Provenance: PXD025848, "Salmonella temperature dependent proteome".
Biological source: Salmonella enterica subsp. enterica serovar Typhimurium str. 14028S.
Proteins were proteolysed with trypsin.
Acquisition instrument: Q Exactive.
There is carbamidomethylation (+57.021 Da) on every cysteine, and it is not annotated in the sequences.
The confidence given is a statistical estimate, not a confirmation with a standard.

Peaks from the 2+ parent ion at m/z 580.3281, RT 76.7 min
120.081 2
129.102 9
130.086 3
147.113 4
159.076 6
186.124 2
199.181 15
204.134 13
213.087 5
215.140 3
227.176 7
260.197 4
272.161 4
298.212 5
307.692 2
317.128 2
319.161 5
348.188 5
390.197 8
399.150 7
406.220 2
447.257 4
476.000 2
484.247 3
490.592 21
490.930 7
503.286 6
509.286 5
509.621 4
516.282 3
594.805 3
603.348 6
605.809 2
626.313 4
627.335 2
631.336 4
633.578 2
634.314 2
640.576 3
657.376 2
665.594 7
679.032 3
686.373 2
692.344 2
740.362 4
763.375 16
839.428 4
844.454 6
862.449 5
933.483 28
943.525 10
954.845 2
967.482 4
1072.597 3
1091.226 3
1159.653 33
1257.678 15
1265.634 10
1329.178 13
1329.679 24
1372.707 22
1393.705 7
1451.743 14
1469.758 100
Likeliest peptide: LIAVCGVVGSGK [99%]
Mass error: -1.2 ppm | Share of listed intensity explained: 29% | Backbone bonds with an ion: 8 of 11 | Observed mass: 1158.642 Da
Assignments:
147.11	y1
204.13	y2
348.19	y4
447.26	y5
603.35	y7
763.38	y8
862.45	y9
933.48	y10
227.18	b2
298.21	b3
129.10	y1-H2O
130.09	y1-NH3
186.12	y2-H2O
199.18	a2
1159.65	precursor
317.13	internal VCG
Probable second peptide in the scan: TGIPDADKVNVQIADGK (3+), giving b2 159.08, b3 272.16, y3 319.16, y4 390.20, y5 503.29, y8 844.45, y9 943.53, y12 1257.68, y13 1372.71, y14 1469.76